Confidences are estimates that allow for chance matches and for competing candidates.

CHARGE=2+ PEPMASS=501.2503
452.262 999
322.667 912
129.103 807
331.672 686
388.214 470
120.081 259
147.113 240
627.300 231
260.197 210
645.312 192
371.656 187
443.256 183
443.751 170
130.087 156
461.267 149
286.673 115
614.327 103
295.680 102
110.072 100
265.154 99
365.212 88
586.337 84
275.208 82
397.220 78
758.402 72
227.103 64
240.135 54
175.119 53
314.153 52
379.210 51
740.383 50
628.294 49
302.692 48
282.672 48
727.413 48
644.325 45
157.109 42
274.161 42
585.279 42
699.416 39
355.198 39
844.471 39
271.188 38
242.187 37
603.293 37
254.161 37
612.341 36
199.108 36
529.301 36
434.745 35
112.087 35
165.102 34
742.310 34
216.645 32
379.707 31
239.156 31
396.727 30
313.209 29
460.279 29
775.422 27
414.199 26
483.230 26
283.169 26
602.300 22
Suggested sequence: RRFS(+79.97)DLK
Estimated confidence: high, 99%
Modifications: phosphorylation on S4 | Chemical formula: C40H69N14O14P | Theoretical neutral mass: 1000.4855 Da | Bonds covered: 4 of 6 | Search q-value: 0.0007 | Neutral mass: 1000.486 Da
Fragment matches:
parent-H3PO4^2	452.26
b5-H3PO4^2	322.67
y1-H2O	129.10
imm F	120.08
y1	147.11
y2	260.20
b5^2	371.66
b3-NH3	443.26
y1-NH3	130.09
b4-H3PO4^2	265.15
b6-H3PO4^2	379.21
b5-H3PO4	644.33
y2-H2O	242.19
b4-H3PO4	529.30
imm R-NH3	112.09
b5	742.31
b2	313.21
b3	460.28
y6-H2O^2	414.20

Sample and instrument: The biological source of the sample is Neurospora crassa. Sample conditions: strain: FGSC 2489; genotype: wild type; medium: Vogel's salts, pre-grown on 2% sucrose; treatment: D-galacturonic acid + L-rhamnose; dose: 1 mM each; time: 2 minute; extract: IMAC phosphopeptide enrichment. Proteolysis: trypsin. The mass spectrometer was Q Exactive.